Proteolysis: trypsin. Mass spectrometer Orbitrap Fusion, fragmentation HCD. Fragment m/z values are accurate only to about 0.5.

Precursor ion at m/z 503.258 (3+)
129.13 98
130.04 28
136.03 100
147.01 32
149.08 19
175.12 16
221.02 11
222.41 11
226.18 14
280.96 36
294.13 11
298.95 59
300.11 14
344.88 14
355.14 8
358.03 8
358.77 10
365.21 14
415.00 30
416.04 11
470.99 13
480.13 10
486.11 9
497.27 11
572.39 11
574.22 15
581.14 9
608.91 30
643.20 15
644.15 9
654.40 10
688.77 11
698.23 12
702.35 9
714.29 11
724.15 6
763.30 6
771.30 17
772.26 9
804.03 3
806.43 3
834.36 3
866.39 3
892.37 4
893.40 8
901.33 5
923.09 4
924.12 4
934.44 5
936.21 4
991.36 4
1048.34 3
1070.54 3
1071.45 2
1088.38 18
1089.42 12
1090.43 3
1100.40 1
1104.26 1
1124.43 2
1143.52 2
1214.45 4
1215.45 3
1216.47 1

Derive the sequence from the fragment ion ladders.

The neutral mass of the precursor (m/z 503.258, 3+) is 1506.752 Da.

The y ions, taken from the C-terminus, build up from water plus a proton (19.018):
y1 147.01: +127.99 = K/Q
y2 294.13: +147.12 = F
y3 365.21: +71.08 = A
y4 480.13: +114.92 = D
y5 643.20: +163.07 = Y
y6 714.29: +71.09 = A
y7 771.30: +57.01 = G
y8 934.44: +163.14 = Y
y9 991.36: +56.92 = G
y10 1088.38: +97.02 = P
How far from the last y ion to MH+? 419.38 = unidentified residues

b series (read from the N-terminus; start 1.007, a proton):
b 574.22: +573.21 = unidentified residues
b 1143.52: +569.30 = unidentified residues
b 1214.45: +70.93 = A
From the last b ion to the whole peptide (MH+, less water): 275.30 = a gap that fits F + K/Q, or K/Q + M(+15.99) (order open)

So far the sequence reads [419.38 Da]PGYGAYDAF(K/Q), with masses in place of the unread parts.

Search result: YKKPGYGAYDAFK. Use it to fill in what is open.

The gap of 419.38 is YKK, calculated 419.253.
The peptide's calculated mass is 1506.751 Da.

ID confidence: 0.99
Identified fragments: y1-H2O = 129.13, Imm-Y = 136.03, y1 = 147.01, y2 = 294.13, y3 = 365.21, y4 = 480.13, precursor-H2O 3+ = 497.27, b10 2+ = 572.39, b5 = 574.22, y11 2+ = 608.91, y5 = 643.20, y6 = 714.29, y7 = 771.30, y7 isotope = 772.26, y8 = 934.44, y9 = 991.36, y10 = 1088.38, y10 isotope = 1089.42, b10 = 1143.52, b11 = 1214.45, b11 isotope = 1215.45